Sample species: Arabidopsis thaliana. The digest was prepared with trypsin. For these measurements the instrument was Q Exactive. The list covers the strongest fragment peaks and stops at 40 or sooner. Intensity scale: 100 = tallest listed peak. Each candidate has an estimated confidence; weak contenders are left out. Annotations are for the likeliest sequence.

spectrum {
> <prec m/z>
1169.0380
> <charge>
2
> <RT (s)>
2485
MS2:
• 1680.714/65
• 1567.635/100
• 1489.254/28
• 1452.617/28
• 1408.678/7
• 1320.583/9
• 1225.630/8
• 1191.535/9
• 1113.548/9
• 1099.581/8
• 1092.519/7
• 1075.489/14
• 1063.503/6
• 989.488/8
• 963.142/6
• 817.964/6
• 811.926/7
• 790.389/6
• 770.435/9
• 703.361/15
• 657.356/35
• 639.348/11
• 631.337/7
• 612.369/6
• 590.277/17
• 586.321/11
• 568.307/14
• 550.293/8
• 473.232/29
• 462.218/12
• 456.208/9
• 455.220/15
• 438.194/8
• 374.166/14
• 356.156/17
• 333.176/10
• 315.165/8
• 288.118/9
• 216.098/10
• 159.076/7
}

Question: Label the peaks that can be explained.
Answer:
333.176  y3+ +ADK
462.218  y4+ +E
590.277  y5+ +Q
703.361  y6+ +L
1075.489  y9+ +ENE
1452.617  y12+ +DFD
1567.635  y13+ +D
1680.714  y14+ +I
159.076  b2+ +SA
374.166  b4+ +SQ
473.232  b5+ +V
586.321  b6+ +L
657.356  b7+ +A
770.435  b8+ +I
315.165  y3-H2O+
356.156  b4-H2O+
455.220  b5-H2O+
456.208  b5-NH3+
568.307  b6-H2O+
639.348  b7-H2O+
216.098  internal-SQ

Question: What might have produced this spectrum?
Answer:
* SASQVLAIDDFDENELQEADK [0.99]

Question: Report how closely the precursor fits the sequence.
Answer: With a calculated m/z of 1169.0401, the error comes to -1.8 ppm.

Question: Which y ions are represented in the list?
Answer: y3, y4, y5, y6, y9, y12, y13 and y14.